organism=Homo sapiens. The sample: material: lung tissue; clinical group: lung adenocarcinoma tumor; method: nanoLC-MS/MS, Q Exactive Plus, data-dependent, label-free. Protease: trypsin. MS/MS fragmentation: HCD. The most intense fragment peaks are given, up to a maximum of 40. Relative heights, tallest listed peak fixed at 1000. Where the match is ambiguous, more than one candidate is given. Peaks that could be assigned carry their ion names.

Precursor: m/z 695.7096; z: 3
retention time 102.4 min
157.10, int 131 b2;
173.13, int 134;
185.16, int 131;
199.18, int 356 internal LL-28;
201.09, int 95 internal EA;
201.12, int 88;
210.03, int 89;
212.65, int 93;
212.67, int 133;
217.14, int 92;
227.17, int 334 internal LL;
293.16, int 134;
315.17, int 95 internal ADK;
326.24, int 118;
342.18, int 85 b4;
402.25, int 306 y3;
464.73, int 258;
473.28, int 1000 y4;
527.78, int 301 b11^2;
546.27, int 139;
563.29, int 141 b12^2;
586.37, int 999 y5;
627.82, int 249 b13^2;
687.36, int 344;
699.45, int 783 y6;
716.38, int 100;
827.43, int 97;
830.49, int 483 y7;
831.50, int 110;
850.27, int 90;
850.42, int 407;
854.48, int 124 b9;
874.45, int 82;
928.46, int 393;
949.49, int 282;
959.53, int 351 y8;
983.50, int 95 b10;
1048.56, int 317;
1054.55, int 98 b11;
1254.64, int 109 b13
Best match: GVNADKVGIEAAEMLLANLR as its M+1 isotope (0.90)
PTMs: none
Molecular formula: C89H154N26O29S
Stretches of unproven order: G1-V2, N3-A4, D5-I9, N18-R20